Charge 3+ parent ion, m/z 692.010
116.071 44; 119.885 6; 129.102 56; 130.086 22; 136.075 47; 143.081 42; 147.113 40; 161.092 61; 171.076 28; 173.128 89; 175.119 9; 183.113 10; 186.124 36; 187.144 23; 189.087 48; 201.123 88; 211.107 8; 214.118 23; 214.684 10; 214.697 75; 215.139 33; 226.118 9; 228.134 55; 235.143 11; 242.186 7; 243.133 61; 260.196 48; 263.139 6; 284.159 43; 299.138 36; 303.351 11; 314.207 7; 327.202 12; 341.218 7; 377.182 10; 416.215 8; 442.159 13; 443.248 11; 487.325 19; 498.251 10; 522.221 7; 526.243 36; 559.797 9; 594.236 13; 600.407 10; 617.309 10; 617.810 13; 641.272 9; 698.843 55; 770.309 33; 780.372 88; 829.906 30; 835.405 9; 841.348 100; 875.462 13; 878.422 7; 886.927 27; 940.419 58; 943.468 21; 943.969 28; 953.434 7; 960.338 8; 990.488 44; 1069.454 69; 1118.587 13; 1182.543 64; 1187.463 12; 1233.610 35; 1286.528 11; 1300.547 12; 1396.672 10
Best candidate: STLNVYYDKDC(+57.02)DINIIK, tentative, 50% / STLNVYYDKDC(+57.02)DLNIIK, tentative, 50%
These differ only by I and L, which have the same mass.
Measured neutral mass: 2073.008 Da
Peak annotations (first sequence):
129.102 → y1-H2O+
130.086 → y1-NH3+
136.075 → imm Y
147.113 → y1+
161.092 → a2+
171.076 → b2-H2O+
186.124 → internal NV-CO
187.144 → y3++
189.087 → b2+
214.118 → internal NV
215.139 → internal TL
228.134 → internal LN
235.143 → internal VY-CO
242.186 → y2-H2O+
260.196 → y2+
263.139 → internal VY
284.159 → b3-H2O+
327.202 → internal LNV
341.218 → internal INI
377.182 → internal NVY
416.215 → b4+
442.159 → internal YYD
487.325 → y4+
498.251 → b5-NH3+
522.221 → internal YDKD
559.797 → y9++
600.407 → y5+
617.309 → y10++
617.810 → y10++ 13C
698.843 → y11++
780.372 → y12++
829.906 → y13++
875.462 → y7+
878.422 → y14-NH3++
886.927 → y14++
943.468 → y15++
943.969 → y15++ 13C
990.488 → y8+
1118.587 → y9+
1233.610 → y10+
1396.672 → y11+

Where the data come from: Recorded for this sample: organism: microbial mat metagenome (Epsilon- and Gammaproteobacteria); material: filamentous microbial biofilm; setting: shallow-water marine gas vent, about 3 m depth; extract: total protein, Laemmli buffer and urea, in-gel trypsin digest; method: label-free nanoLC-MS/MS, C18, Q Exactive HF, data-dependent acquisition. Digestion was done with trypsin.